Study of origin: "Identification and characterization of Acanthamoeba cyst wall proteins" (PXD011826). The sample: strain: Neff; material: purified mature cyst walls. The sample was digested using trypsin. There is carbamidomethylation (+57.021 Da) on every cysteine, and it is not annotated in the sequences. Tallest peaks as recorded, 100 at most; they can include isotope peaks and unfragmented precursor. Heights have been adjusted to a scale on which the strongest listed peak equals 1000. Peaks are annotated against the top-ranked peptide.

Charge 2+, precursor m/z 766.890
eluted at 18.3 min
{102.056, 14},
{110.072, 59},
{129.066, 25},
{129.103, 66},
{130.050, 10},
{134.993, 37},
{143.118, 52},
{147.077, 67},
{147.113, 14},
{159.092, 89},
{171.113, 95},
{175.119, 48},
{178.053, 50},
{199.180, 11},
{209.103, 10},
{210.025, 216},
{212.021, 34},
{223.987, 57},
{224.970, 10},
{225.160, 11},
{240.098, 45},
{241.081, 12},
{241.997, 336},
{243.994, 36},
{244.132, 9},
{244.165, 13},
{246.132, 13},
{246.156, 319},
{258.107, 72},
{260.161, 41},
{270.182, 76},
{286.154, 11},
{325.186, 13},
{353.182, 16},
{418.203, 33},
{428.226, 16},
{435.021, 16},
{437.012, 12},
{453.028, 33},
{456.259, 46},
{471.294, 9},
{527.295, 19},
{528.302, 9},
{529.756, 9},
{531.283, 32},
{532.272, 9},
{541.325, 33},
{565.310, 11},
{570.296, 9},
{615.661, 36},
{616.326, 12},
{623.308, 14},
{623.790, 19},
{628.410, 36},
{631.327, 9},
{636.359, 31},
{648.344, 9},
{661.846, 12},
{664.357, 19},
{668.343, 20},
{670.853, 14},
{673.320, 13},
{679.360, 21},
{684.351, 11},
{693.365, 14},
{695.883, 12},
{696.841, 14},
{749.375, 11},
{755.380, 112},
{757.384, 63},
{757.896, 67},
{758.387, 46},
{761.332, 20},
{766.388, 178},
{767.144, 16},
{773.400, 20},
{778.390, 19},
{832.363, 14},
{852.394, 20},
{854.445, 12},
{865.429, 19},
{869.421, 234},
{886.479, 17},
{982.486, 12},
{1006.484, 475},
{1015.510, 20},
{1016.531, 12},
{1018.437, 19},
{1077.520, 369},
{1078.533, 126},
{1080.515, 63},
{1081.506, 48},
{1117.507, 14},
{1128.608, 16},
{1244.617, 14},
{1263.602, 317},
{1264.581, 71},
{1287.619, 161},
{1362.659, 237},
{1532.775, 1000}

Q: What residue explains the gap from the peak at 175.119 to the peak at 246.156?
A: Gap of 71.037 observed, consistent with residue mass 71.037 for alanine (A).

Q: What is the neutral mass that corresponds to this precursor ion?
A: 1531.765 Da, obtained as 2 × (m/z − 1.00728).

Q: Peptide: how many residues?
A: Peptide length = 14 residues.

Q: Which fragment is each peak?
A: 110.072 Imm-H, 143.118 a2, 159.092 Imm-W, 171.113 b2, 175.119 y1, 209.103 int. AH, 246.156 y2, 270.182 b3, 286.154 int. VW, 418.203 y4, 456.259 b4, 527.295 b5, 528.302 b5 M+1, 531.283 y5, 623.790 y11-NH3++, 636.359 a6, 664.357 b6, 668.343 y6, 673.320 y12-NH3++, 755.380 y7, 778.390 b7, 852.394 y8-NH3, 865.429 b8, 869.421 y8, 1006.484 y9, 1077.520 y10, 1263.602 y11, 1287.619 b12, 1362.659 y12, 1532.775 parent

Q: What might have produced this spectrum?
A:
1) AVVWAHNSHLGDAR (confident, 99%)

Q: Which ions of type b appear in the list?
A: b2, b3, b4, b5, b6, b7, b8 and b12.

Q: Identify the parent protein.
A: Erythromycin esterase (ACA1_188730, L8GSD5), residues 309 to 322.

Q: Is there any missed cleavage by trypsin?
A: None.